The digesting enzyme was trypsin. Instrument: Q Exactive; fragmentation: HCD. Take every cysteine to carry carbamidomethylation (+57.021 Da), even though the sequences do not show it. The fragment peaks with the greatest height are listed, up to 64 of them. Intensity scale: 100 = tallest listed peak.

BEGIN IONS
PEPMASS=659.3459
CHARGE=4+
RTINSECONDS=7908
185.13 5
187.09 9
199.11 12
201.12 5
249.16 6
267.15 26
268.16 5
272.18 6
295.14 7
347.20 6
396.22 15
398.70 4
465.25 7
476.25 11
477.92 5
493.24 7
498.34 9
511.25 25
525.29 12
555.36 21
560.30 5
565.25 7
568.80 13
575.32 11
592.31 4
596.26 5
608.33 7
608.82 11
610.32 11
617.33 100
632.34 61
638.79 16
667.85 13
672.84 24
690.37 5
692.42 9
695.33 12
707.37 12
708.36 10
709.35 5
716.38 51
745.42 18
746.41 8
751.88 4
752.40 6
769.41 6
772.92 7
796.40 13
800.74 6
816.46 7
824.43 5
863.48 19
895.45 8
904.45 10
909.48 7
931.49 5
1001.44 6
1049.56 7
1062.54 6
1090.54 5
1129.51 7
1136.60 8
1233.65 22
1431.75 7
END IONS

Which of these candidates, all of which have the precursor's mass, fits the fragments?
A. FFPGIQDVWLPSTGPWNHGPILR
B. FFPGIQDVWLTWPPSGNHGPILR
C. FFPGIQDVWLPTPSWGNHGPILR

C
Number of matched b and y ions: 12 for A, 12 for B and 18 for C.

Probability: 99%
Annotated peaks: 498.34 -> y4 | 555.36 -> y5 | 692.42 -> y6 | 863.48 -> y8 | 1049.56 -> y9 | 525.29 -> y9^2+ | 1136.60 -> y10 | 568.80 -> y10^2+ | 1233.65 -> y11 | 617.33 -> y11^2+ | 667.85 -> y12^2+ | 1431.75 -> y13 | 716.38 -> y13^2+ | 477.92 -> y13^3+ | 772.92 -> y14^2+ | 295.14 -> b2 | 904.45 -> b8 | 1090.54 -> b9 | 608.33 -> y11-18^2+ | 608.82 -> y11-17^2+ | 707.37 -> y13-18^2+ | 267.15 -> a2 | 1062.54 -> a9 | 199.11 -> int PT | 268.16 -> int PGI | 396.22 -> int PGIQ | 511.25 -> int PGIQD | 610.32 -> int PGIQDV